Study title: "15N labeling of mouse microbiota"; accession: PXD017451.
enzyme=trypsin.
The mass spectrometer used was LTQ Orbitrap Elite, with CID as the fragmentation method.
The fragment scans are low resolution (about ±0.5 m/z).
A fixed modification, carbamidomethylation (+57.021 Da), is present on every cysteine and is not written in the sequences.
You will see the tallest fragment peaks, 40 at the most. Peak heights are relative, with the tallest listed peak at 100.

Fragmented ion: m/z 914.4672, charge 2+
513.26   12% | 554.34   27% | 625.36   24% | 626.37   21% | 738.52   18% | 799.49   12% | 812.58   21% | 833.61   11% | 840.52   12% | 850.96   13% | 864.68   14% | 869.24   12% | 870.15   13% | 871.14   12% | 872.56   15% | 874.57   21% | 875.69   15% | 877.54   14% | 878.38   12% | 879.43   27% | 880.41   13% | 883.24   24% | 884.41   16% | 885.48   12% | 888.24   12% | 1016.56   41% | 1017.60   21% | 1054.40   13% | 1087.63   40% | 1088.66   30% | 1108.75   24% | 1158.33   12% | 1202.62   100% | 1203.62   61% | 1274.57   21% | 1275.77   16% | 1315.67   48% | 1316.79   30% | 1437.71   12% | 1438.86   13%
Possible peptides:
1) GINDLLDADYLAYMLK (99%)
Mods: none; Theoretical neutral mass: 1826.9124 Da; Mass error: +4.1 ppm; Matched intensity: 56%; Cleavages seen: 8 of 15; Observed mass: 1826.920 Da; Termini: one end was not made by the enzyme
Annotated peaks:
513.26   12% b5 | 554.34   27% y4 | 625.36   24% y5 | 626.37   21% b6 | 738.52   18% y6 | 799.49   12% n/a | 812.58   21% b8 | 833.61   11% n/a | 840.52   12% n/a | 850.96   13% n/a | 864.68   14% n/a | 869.24   12% n/a | 870.15   13% n/a | 871.14   12% n/a | 872.56   15% n/a | 874.57   21% n/a | 875.69   15% n/a | 877.54   14% n/a | 878.38   12% n/a | 879.43   27% n/a | 880.41   13% n/a | 883.24   24% n/a | 884.41   16% n/a | 885.48   12% n/a | 888.24   12% n/a | 1016.56   41% y8 | 1017.60   21% y8 M+1 | 1054.40   13% n/a | 1087.63   40% y9 | 1088.66   30% y9 M+1 | 1108.75   24% n/a | 1158.33   12% n/a | 1202.62   100% y10 | 1203.62   61% n/a | 1274.57   21% b12 | 1275.77   16% b12 M+1 | 1315.67   48% y11 | 1316.79   30% y11 M+1 | 1437.71   12% b13 | 1438.86   13% b13 M+1